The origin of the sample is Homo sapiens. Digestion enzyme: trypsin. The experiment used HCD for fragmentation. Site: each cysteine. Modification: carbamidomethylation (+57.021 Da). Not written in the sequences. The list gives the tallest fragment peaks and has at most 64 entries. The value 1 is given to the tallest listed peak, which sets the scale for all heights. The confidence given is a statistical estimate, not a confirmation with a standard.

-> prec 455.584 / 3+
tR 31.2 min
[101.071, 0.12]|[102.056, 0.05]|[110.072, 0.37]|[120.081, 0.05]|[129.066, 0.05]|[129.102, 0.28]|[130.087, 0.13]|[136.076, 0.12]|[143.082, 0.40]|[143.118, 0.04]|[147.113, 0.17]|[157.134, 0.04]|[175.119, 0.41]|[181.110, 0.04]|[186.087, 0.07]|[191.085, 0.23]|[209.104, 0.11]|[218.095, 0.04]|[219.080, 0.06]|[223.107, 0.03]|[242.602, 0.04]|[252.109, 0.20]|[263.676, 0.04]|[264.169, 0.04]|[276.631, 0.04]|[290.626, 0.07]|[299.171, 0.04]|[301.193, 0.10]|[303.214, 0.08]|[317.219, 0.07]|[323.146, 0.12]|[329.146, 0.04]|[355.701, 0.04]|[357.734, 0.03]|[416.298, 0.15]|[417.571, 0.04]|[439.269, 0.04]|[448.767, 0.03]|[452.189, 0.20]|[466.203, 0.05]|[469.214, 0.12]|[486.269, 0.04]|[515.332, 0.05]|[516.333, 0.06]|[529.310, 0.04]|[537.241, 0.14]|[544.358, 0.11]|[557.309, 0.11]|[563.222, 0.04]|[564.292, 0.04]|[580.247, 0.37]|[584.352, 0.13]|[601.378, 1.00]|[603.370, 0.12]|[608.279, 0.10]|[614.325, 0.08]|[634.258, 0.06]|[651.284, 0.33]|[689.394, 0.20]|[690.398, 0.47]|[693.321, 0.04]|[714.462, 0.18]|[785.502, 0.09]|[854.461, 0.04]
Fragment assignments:
| m/z | ion |
|---|---|
| 101.07 | imm Q |
| 102.06 | imm E |
| 110.07 | imm H |
| 175.12 | y1 |
| 181.11 | internal-HA-28 |
| 186.09 | internal-GQ |
| 209.10 | internal-HA |
| 252.11 | b2 |
| 264.17 | y4-17^2 |
| 290.63 | b5^2 |
| 299.17 | internal-IGQ |
| 301.19 | y5^2 |
| 303.21 | y2 |
| 323.15 | b3 |
| 329.15 | internal-AEQ |
| 357.73 | y6^2 |
| 416.30 | y3 |
| 417.57 | y11^3 |
| 448.77 | y8-17^2 |
| 452.19 | b4 |
| 466.20 | internal-HAEQ |
| 544.36 | y4 |
| 563.22 | b5-17 |
| 580.25 | b5 |
| 584.35 | y5-17 |
| 601.38 | y5 |
| 634.26 | b6-17 |
| 651.28 | b6 |
| 714.46 | y6 |
| 785.50 | y7 |
Top candidate: [Carbamyl]-AHAEQAIGQLKR, very high
Modifications: carbamylation on the N-terminus
Molecular formula: C57H97N21O18
Calculated monoisotopic mass: 1363.7320 Da
Explained intensity: 57%
Protein: Bile acid-CoA:amino acid N-acyltransferase (BAAT, Q14032)
Taxon: Homo sapiens
Observed mass: 1363.730 Da
Order taken from the database: none